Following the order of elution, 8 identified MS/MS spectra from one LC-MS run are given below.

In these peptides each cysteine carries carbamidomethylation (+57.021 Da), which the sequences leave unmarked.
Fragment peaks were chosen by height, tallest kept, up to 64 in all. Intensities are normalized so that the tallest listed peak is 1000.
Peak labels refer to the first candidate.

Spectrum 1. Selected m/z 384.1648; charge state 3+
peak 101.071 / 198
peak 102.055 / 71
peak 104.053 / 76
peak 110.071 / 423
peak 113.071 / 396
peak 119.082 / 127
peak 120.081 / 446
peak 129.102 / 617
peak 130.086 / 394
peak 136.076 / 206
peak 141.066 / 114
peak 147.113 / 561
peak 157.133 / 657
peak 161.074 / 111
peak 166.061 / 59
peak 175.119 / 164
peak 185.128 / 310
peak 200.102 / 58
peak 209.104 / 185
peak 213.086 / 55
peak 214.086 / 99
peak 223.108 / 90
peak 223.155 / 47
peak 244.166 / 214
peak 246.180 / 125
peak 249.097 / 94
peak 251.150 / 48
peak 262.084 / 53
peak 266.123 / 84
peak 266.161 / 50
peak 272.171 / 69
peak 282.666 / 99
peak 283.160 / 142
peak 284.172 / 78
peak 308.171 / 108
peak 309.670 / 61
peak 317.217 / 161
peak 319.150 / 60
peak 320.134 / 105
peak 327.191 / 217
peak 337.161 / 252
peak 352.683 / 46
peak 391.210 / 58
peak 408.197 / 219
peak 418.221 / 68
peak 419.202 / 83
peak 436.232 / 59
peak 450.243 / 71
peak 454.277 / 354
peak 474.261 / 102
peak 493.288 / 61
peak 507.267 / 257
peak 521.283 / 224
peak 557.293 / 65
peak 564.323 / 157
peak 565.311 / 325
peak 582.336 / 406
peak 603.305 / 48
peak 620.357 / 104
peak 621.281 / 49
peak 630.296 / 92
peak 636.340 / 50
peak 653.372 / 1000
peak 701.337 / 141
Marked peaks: 147.113 (y1 +K); 284.172 (y2 +H); 630.296 (y5 +SCV); 701.337 (y6 +A); 129.102 (y1-H2O); 130.086 (y1-NH3); 266.161 (y2-H2O); 161.074 (a2); 104.053 (Imm-M); 110.071 (Imm-H)
Putative peptide: GMTCASCVHK (0.90)
Calculated mass: 1149.4729 Da; From protein: Copper-transporting ATPase 1 (Atp7a, Q64430); Species: Mus musculus; Order not fixed by the main ion series: G1-C4, S6-V8

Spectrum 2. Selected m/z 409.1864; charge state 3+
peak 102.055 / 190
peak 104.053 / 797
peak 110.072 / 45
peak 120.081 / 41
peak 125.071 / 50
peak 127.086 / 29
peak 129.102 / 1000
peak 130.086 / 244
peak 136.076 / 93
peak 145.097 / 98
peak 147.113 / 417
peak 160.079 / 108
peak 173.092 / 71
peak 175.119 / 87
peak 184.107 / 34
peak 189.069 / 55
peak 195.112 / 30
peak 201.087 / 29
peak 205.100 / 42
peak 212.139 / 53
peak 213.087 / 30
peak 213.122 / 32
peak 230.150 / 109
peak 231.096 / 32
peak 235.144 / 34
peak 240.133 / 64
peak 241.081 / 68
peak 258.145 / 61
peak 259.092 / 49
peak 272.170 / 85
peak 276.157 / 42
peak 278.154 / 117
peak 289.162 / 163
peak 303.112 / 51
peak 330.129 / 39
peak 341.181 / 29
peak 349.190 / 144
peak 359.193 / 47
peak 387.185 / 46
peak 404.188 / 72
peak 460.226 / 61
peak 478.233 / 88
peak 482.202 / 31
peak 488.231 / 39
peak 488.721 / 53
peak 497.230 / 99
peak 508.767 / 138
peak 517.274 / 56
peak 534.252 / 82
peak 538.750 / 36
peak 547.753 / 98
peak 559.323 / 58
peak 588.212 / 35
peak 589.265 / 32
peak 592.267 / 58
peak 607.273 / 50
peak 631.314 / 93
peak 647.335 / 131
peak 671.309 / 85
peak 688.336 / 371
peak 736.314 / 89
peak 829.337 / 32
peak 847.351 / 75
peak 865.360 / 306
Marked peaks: 147.113 (y1 +K); 278.154 (y2 +M); 349.190 (y3 +A); 478.233 (y4 +E); 607.273 (y5 +E); 736.314 (y6 +E); 865.360 (y7 +E); 497.230 (y8^2 +K); 547.753 (y9^2 +T); 129.102 (y1-H2O); 130.086 (y1-NH3); 460.226 (y4-H2O); 589.265 (y5-H2O); 847.351 (y7-H2O); 488.231 (y8-H2O^2); 488.721 (y8-NH3^2); 538.750 (y9-H2O^2); 205.100 (a2); 330.129 (int. EEA); 341.181 (int. TKE-H2O); 359.193 (int. TKE); 387.185 (int. KEE); 102.055 (Imm-E); 104.053 (Imm-M)
Putative peptide: MTKEEEEAMK (0.99)
Calculated mass: 1224.5366 Da; From protein: Sodium/glucose cotransporter 1 (Slc5a1, Q8C3K6); Species: Mus musculus; Order not fixed by the main ion series: none

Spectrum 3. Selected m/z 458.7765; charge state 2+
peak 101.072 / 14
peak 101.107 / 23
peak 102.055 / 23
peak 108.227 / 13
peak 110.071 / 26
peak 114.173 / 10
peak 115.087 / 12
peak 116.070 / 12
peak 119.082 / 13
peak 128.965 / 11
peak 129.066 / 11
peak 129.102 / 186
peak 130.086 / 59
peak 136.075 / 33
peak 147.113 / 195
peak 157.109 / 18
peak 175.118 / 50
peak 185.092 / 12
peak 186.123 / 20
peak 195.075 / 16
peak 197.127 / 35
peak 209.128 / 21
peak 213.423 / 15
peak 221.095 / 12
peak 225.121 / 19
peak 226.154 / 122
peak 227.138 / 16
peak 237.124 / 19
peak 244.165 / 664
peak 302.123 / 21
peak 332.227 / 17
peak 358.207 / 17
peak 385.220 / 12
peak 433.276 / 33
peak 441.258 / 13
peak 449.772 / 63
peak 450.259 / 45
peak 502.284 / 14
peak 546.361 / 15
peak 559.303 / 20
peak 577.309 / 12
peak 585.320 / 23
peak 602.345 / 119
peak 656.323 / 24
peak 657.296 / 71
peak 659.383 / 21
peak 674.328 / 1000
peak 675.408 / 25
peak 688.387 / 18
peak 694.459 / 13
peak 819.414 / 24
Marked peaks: 147.113 (y1 +K); 332.227 (y3 +GK); 433.276 (y4 +T); 546.361 (y5 +I); 675.408 (y6 +E); 585.320 (b5); 129.102 (y1-H2O); 130.086 (y1-NH3); 225.121 (b2-NH3); 101.072 (a1); 449.772 (precursor-H2O^2); 450.259 (precursor-NH3^2); 101.107 (Imm-K); 102.055 (Imm-E)
Putative peptide: QLEITGKK (0.98)
Calculated mass: 915.5389 Da; From protein: Syntaxin-3 (Stx3, Q64704); Species: Mus musculus; Order not fixed by the main ion series: Q1-L2, G6-K7

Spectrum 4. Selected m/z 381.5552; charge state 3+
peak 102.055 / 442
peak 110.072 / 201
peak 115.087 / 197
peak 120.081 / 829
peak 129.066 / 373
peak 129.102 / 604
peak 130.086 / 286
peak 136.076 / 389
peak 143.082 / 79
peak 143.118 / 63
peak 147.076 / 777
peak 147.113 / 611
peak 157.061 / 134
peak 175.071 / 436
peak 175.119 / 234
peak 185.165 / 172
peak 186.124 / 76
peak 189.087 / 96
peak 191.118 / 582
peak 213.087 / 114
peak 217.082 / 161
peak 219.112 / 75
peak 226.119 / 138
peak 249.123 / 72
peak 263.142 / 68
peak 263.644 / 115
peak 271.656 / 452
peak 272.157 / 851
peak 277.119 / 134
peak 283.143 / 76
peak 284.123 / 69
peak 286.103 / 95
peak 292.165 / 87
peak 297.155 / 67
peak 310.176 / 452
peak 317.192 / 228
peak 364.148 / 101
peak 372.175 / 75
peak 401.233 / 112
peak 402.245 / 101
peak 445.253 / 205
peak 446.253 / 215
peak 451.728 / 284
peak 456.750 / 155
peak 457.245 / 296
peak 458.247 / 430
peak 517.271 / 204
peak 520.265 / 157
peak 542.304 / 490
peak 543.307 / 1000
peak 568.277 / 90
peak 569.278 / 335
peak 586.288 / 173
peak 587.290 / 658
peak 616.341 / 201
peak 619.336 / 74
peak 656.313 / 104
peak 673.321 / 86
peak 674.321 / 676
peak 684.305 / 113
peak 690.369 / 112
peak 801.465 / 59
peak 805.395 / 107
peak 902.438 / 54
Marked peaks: 175.119 (y1 +R); 402.245 (y3 +QV); 517.271 (y4 +D); 616.341 (y5 +V); 401.233 (y7^2 +GK); 456.750 (y8-H2O^2); 457.245 (y8-NH3^2); 185.165 (a2); 102.055 (Imm-E)
Putative peptide: VIEGKVDQVR (0.90)
Calculated mass: 1141.6455 Da; Order not fixed by the main ion series: V1-E3, G4-K5, Q8-V9

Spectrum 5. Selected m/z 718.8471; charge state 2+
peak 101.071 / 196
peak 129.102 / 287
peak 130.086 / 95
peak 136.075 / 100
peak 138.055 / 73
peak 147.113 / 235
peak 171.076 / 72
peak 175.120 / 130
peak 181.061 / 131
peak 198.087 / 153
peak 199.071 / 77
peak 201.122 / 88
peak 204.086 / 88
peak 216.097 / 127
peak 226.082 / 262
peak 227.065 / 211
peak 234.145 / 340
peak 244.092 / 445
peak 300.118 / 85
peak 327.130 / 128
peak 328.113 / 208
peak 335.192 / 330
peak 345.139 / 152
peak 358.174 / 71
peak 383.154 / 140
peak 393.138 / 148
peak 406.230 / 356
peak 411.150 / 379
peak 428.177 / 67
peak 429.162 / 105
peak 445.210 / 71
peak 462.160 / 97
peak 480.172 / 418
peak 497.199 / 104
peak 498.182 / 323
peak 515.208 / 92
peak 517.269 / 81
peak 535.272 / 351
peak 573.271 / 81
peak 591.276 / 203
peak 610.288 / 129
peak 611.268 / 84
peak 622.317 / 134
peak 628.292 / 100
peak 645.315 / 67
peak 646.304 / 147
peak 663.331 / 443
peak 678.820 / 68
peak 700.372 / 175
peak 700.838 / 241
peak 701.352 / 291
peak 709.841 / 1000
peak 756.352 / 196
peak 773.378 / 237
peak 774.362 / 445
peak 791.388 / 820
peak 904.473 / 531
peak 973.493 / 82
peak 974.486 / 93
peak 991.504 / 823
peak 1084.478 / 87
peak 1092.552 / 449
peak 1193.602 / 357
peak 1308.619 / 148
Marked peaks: 147.113 (y1 +K); 234.145 (y2 +S); 335.192 (y3 +T); 406.230 (y4 +A); 535.272 (y5 +E); 663.331 (y6 +Q); 791.388 (y7 +Q); 904.473 (y8 +I); 991.504 (y9 +S); 1092.552 (y10 +T); 1193.602 (y11 +T); 1308.619 (y12 +D); 244.092 (b2 +QD); 345.139 (b3 +T); 646.304 (b6 +TSI); 774.362 (b7 +Q); 129.102 (y1-H2O); 130.086 (y1-NH3); 645.315 (y6-H2O); 773.378 (y7-H2O); 973.493 (y9-H2O); 974.486 (y9-NH3); 226.082 (b2-H2O); 227.065 (b2-NH3); 327.130 (b3-H2O); 328.113 (b3-NH3); 428.177 (b4-H2O); 429.162 (b4-NH3); 515.208 (b5-H2O); 628.292 (b6-H2O); 756.352 (b7-H2O); 101.071 (a1); 216.097 (a2); 709.841 (precursor-H2O^2); 201.122 (int. SI)
Putative peptide: QDTTSIQQEATSK (0.99)
Calculated mass: 1435.6791 Da; From protein: CMP-sialic acid transporter (Slc35a1, Q61420); Species: Mus musculus; Order not fixed by the main ion series: none

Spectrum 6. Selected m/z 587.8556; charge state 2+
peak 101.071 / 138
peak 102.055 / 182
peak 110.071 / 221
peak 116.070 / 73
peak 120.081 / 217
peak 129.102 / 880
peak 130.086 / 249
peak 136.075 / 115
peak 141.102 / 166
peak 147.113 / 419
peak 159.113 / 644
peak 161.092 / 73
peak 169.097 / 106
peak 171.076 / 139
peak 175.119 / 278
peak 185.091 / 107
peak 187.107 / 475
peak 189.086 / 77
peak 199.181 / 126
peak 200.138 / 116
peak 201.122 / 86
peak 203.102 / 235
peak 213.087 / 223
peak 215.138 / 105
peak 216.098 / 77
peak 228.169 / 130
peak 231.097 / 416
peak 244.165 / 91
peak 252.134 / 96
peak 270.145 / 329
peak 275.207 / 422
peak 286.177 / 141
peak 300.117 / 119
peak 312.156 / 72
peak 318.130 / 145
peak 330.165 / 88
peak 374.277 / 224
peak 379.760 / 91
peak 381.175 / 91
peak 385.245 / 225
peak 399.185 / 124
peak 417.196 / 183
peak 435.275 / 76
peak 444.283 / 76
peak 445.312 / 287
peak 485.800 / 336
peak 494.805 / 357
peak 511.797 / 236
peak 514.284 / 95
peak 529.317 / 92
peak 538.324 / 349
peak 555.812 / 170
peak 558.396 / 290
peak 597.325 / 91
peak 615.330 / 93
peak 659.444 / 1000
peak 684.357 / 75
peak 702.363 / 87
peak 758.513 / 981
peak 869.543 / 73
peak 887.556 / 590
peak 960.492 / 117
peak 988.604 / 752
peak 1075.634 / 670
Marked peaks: 147.113 (y1 +K); 275.207 (y2 +K); 374.277 (y3 +V); 445.312 (y4 +A); 558.396 (y5 +L); 659.444 (y6 +T); 758.513 (y7 +V); 379.760 (y7^2); 887.556 (y8 +E); 444.283 (y8^2); 988.604 (y9 +T); 494.805 (y9^2); 1075.634 (y10 +S); 538.324 (y10^2); 187.107 (b2 +VS); 417.196 (b4 +TE); 129.102 (y1-H2O); 130.086 (y1-NH3); 869.543 (y8-H2O); 435.275 (y8-H2O^2); 485.800 (y9-H2O^2); 529.317 (y10-H2O^2); 169.097 (b2-H2O); 270.145 (b3-H2O); 399.185 (b4-H2O); 159.113 (a2); 161.092 (int. ST-CO); 171.076 (int. ST-H2O); 189.086 (int. ST); 201.122 (int. VT); 203.102 (int. TE-CO); 213.087 (int. TE-H2O); 215.138 (int. TL); 228.169 (int. VK); 231.097 (int. TE); 286.177 (int. TLA); 300.117 (int. STE-H2O); 312.156 (int. TEV-H2O); 318.130 (int. STE); 330.165 (int. TEV); 385.245 (int. VTLA); 102.055 (Imm-E)
Putative peptide: VSTEVTLAVKK (0.99)
Calculated mass: 1173.6969 Da; From protein: Phosphatidylinositol-3-phosphatase SAC1 (Sacm1l, Q9EP69); Species: Mus musculus; Order not fixed by the main ion series: none

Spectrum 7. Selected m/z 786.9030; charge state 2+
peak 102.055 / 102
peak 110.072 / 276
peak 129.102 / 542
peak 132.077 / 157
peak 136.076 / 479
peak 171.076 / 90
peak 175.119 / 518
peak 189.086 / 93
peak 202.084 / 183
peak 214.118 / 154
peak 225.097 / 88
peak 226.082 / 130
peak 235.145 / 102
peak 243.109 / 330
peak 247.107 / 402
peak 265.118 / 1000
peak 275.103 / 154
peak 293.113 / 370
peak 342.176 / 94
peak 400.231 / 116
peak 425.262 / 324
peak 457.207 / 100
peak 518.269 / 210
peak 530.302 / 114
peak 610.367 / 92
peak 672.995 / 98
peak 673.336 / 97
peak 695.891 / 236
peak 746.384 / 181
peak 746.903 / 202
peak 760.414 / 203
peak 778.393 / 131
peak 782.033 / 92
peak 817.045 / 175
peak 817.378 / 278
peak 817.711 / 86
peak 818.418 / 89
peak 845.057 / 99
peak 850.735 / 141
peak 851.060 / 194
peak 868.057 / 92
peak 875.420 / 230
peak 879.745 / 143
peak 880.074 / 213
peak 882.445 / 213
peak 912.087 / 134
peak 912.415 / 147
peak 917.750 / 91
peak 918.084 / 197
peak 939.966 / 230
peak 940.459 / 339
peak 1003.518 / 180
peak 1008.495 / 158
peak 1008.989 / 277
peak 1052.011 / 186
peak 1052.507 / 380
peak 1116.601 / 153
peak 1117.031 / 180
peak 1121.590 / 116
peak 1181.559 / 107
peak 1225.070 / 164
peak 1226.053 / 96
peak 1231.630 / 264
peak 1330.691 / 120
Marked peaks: 175.119 (y1 +R); 518.269 (y4 +QSQ); 746.384 (y6 +LD); 875.420 (y7 +E); 1003.518 (y8 +K); 1116.601 (y9 +L); 1231.630 (y10 +D); 1330.691 (y11 +V); 243.109 (b2 +NQ); 342.176 (b3 +V); 457.207 (b4 +D); 225.097 (b2-H2O); 226.082 (b2-NH3); 778.393 (precursor-NH3^2); 102.055 (Imm-E)
Putative peptide: NQVDLKELDQSQR (0.99)
Calculated mass: 1571.7903 Da; From protein: Na(+)/H(+) exchange regulatory cofactor NHE-RF3 (Pdzk1, Q9JIL4); Species: Mus musculus; Order not fixed by the main ion series: N1-Q2, L8-D9, Q10-Q12

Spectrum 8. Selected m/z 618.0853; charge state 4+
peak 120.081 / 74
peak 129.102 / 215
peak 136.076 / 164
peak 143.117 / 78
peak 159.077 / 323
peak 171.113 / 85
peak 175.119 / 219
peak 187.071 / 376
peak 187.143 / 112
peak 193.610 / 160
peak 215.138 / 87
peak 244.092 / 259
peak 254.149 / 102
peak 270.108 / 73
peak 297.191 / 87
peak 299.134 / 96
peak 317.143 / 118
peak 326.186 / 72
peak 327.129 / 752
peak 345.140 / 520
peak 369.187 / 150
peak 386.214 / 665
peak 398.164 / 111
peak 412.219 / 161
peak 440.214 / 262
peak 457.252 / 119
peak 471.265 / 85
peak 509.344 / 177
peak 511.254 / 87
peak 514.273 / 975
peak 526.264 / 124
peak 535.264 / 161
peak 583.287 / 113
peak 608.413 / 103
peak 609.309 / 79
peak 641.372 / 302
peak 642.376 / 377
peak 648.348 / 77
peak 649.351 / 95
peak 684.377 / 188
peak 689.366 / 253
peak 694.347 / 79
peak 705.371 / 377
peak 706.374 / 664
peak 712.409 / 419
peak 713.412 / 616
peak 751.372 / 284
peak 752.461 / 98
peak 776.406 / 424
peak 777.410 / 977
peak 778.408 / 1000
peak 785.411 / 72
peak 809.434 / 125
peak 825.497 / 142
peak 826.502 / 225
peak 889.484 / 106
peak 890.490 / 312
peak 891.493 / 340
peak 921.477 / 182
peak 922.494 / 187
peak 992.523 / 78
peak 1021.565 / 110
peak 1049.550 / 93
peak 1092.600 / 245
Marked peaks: 175.119 (y1 +R); 386.214 (y4 +PGG); 193.610 (y4^2); 457.252 (y5 +A); 514.273 (y6 +G); 684.377 (y8 +GL); 689.366 (y16^2); 509.344 (b5); 608.413 (b6 +V); 752.461 (b8 +SG); 1021.565 (b11 +PDG); 1092.600 (b12 +A); 809.434 (b18^2); 369.187 (y4-NH3); 244.092 (int. DGA); 270.108 (int. GPD); 297.191 (int. PAK); 327.129 (int. GPDG); 526.264 (int. PAKGDG)
Putative peptide: KGPLIVSGPDGAPAKGDGPAGLGAPGGR (0.90)
Calculated mass: 2468.3136 Da; From protein: Sodium- and chloride-dependent creatine transporter 1 (Slc6a8, Q8VBW1); Species: Mus musculus; Order not fixed by the main ion series: K1-I5, S7-G8, P9-G11, P13-G18, P19-A20, G21-L22, P25-G27

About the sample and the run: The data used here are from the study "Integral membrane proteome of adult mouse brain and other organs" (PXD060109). Source organism: Mus musculus. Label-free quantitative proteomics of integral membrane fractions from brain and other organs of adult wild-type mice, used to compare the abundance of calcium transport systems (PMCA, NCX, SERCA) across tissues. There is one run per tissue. The sample: genotype: wild type; material: kidney; extract: integral membrane fraction (carbonate-extracted); time: adult. Protein cleavage by trypsin.